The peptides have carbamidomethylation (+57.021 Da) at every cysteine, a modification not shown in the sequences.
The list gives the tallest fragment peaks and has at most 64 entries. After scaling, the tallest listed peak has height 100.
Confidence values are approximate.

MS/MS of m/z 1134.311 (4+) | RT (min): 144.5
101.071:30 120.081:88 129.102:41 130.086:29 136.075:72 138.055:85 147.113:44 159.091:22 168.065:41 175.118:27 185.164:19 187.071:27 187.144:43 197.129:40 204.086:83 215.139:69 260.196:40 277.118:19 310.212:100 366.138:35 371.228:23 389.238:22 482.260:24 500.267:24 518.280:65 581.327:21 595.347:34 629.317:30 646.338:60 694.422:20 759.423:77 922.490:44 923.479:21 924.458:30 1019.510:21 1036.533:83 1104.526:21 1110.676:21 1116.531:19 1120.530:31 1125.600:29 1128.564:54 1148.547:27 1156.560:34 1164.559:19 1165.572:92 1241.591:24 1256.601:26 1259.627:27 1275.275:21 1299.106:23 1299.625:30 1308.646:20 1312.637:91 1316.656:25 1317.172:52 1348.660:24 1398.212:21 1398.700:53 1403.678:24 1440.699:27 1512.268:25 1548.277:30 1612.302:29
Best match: LTIVDAVGFGDQINKDDSYRPIVDYIDAQFENYLQEELK
Conf.: 90%
Other possibilities: none
Modified residues: none; Monoisotopic mass: 4533.2228 Da; Explained intensity: 58%; Backbone bonds with an ion: 15 of 38; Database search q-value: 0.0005; Order taken from the database: L1-T2, I3-D24, I26-D27
Ions assigned:
- 147.11: y1
- 260.20: y2
- 389.24: y3
- 518.28: y4
- 646.34: y5
- 759.42: y6
- 922.49: y7
- 1036.53: y8
- 1165.57: y9
- 1312.64: y10
- 1440.70: y11
- 215.14: b2
- 1316.66: b24^2
- 1398.21: b25^2
- 1512.27: b27^2
- 129.10: y1-H2O
- 130.09: y1-NH3
- 371.23: y3-H2O
- 500.27: y4-H2O
- 629.32: y5-NH3
- 1019.51: y8-NH3
- 1148.55: y9-NH3
- 197.13: b2-H2O
- 310.21: b3-H2O
- 595.35: b6-H2O
- 187.14: a2
- 187.07: int. DA
- 277.12: int. FE
- 101.07: Q immonium
- 120.08: F immonium
- 136.08: Y immonium

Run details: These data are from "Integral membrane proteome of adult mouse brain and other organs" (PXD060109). Sample source (organism): Mus musculus. Sample conditions: genotype: wild type; material: lung; extract: integral membrane fraction (carbonate-extracted); time: adult. Digestion was done with trypsin.